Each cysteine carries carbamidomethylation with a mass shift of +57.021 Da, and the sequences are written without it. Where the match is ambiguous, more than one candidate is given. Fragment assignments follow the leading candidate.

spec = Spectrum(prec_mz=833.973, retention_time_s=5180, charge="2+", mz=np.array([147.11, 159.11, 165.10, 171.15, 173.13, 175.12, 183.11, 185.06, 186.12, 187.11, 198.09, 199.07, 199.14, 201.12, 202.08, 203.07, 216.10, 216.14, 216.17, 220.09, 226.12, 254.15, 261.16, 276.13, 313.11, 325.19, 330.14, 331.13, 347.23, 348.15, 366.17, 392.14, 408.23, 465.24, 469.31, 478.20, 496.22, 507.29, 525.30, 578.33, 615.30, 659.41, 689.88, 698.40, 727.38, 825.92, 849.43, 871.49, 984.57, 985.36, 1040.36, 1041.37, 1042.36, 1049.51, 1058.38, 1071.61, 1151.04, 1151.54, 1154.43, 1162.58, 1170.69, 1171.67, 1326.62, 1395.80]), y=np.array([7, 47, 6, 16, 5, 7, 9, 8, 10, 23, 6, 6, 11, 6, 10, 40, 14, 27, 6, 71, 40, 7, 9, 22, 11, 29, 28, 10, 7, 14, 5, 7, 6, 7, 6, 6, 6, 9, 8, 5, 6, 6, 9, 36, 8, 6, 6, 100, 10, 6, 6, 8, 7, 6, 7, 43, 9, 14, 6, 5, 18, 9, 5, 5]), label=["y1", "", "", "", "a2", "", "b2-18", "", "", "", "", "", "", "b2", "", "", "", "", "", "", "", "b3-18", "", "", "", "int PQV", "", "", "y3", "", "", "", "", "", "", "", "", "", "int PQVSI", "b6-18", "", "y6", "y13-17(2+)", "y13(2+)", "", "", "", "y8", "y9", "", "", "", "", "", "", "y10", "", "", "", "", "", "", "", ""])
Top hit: ISAPQVSIPDVNVSLK
Assignment confidence: 99%
Chemical formula: C74H127N19O24
Calculated monoisotopic mass: 1665.9301 Da
Share of listed intensity explained: 31%
Bond coverage: 8 of 15
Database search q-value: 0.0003
Species: Bos taurus
Precursor neutral mass: 1665.931 Da
Specificity: one end was not made by the enzyme
Order not fixed by the main ion series: I1-S2, P4-V6, P9-D10, V11-V13, S14-L15

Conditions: Organism(s): Bos taurus. Sample conditions: material: testes parenchyma. Enzymatic digestion was performed using trypsin. Mass spectrometer: Q Exactive. Fragmentation method: HCD.